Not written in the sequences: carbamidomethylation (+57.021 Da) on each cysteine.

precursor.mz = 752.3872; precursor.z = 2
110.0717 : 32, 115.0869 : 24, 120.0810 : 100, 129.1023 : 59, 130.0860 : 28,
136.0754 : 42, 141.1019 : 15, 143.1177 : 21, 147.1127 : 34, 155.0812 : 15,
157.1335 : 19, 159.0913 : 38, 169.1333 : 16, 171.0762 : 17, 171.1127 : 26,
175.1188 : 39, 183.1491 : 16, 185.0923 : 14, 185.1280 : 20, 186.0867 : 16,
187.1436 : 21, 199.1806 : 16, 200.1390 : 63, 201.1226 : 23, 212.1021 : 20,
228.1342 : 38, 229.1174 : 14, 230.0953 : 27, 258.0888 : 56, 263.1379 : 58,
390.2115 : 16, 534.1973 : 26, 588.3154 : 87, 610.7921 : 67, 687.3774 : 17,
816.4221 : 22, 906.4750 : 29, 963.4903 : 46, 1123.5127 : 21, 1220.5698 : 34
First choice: LGIPCFEVPTGWK 99%
PTMs: only the fixed ones | Elemental formula: C71H106N16O18S | Monoisotopic mass: 1502.7592 Da | Precursor error: +0.4 ppm | Backbone bonds with an ion: 9 of 12 | Observed mass: 1502.760 Da
Annotation:
110.0717 : 32 "n/a", 115.0869 : 24 "n/a", 120.0810 : 100 "Imm-F", 129.1023 : 59 "y1-H2O", 130.0860 : 28 "y1-NH3",
136.0754 : 42 "n/a", 141.1019 : 15 "n/a", 143.1177 : 21 "a2", 147.1127 : 34 "y1", 155.0812 : 15 "n/a",
157.1335 : 19 "n/a", 159.0913 : 38 "Imm-W", 169.1333 : 16 "n/a", 171.0762 : 17 "n/a", 171.1127 : 26 "b2",
175.1188 : 39 "n/a", 183.1491 : 16 "n/a", 185.0923 : 14 "n/a", 185.1280 : 20 "n/a", 186.0867 : 16 "n/a",
187.1436 : 21 "n/a", 199.1806 : 16 "n/a", 200.1390 : 63 "n/a", 201.1226 : 23 "internal-EV-CO", 212.1021 : 20 "n/a",
228.1342 : 38 "n/a", 229.1174 : 14 "internal-EV", 230.0953 : 27 "internal-PC-CO", 258.0888 : 56 "internal-PC", 263.1379 : 58 "n/a",
390.2115 : 16 "y3", 534.1973 : 26 "internal-PCFE", 588.3154 : 87 "y5", 610.7921 : 67 "y10²⁺", 687.3774 : 17 "y6",
816.4221 : 22 "y7", 906.4750 : 29 "n/a", 963.4903 : 46 "y8", 1123.5127 : 21 "y9", 1220.5698 : 34 "y10"

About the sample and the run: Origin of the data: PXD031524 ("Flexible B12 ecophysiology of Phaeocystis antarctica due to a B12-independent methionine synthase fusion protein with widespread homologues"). Sample: Phaeocystis antarctica. Protein digestion was performed with trypsin. What were the spectra measured on? Q Exactive.